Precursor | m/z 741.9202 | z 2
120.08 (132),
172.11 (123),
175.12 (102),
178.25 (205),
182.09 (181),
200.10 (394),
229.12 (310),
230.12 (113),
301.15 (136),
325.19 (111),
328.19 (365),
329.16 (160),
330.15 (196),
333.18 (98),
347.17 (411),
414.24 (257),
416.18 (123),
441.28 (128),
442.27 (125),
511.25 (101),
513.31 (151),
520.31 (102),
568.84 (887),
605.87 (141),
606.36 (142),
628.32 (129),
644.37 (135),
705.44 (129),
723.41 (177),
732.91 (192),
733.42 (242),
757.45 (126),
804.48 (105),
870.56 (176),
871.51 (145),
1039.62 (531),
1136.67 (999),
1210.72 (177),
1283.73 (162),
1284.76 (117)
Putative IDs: {"QAFPPAIVNLVADK": "80%"}
Explained peaks: 120.08 is immonium F, 172.11 is a2, 182.09 is b2-H2O, 200.10 is b2, 329.16 is b3-H2O, 330.15 is b3-NH3, 333.18 is y3, 347.17 is b3, 414.24 is y4-H2O, 520.31 is y10++, 568.84 is y11++, 732.91 is precursor-H2O++, 871.51 is y8, 1039.62 is y10, 1136.67 is y11, 1283.73 is y12

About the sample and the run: Conditions of this sample: organism: Saccharomyces cerevisiae. The proteins were cleaved with trypsin. Precursors were fragmented using HCD.